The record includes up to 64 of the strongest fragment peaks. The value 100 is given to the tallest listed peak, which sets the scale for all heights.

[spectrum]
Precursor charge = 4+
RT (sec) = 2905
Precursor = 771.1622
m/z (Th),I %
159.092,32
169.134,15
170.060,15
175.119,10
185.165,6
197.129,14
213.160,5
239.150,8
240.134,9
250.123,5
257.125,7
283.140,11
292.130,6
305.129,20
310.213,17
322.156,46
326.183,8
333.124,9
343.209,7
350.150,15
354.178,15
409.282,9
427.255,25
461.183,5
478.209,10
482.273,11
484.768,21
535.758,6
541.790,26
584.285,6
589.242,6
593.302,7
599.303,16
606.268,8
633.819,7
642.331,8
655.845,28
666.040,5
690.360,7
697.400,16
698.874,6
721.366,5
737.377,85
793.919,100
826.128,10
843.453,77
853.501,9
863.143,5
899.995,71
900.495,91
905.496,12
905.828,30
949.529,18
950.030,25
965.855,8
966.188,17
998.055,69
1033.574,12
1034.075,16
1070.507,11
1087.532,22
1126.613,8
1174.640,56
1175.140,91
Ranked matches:
* WYQQKPGQAPVLVIYGKNNRPSGIPDR (99%)
Monoisotopic mass: 3080.6308 Da
Precursor error: -3.6 ppm
Precursor neutral mass: 3080.620 Da
Peak annotations: 159.09 Imm-W, 169.13 PV-CO internal, 175.12 y1+, 185.17 VL-CO internal, 197.13 PV internal, 213.16 VL internal, 257.13 QQ internal, 283.14 PGQ internal, 292.13 YQ internal, 310.21 PVL internal, 322.16 a2+, 350.15 b2+, 354.18 PGQA internal, 409.28 PVLV internal, 461.18 b3-NH3+, 478.21 b3+, 482.27 y4-H2O+, 535.76 b9-NH3++, 584.29 b10-NH3++, 589.24 b4-NH3+, 606.27 b4+, 633.82 b11-NH3++, 642.33 b11++, 655.85 y12++, 690.36 b12-NH3++, 698.87 b12++, 737.38 y13++, 793.92 y14++, 826.13 y23+++, 843.45 y15++, 900.00 y16++, 900.50 y16++ iso1, 949.53 y17++, 950.03 y17++ iso1, 965.86 y26+++, 966.19 y26+++ iso1, 998.06 y18++, 1033.57 y19++, 1034.08 y19++ iso1, 1070.51 b9-NH3+, 1087.53 b9+, 1174.64 y22++, 1175.14 y22++ iso1

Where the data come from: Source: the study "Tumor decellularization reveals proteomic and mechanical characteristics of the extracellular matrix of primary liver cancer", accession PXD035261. The sample is from Homo sapiens. Protease used: trypsin. Instrument: Orbitrap Fusion Lumos, HCD.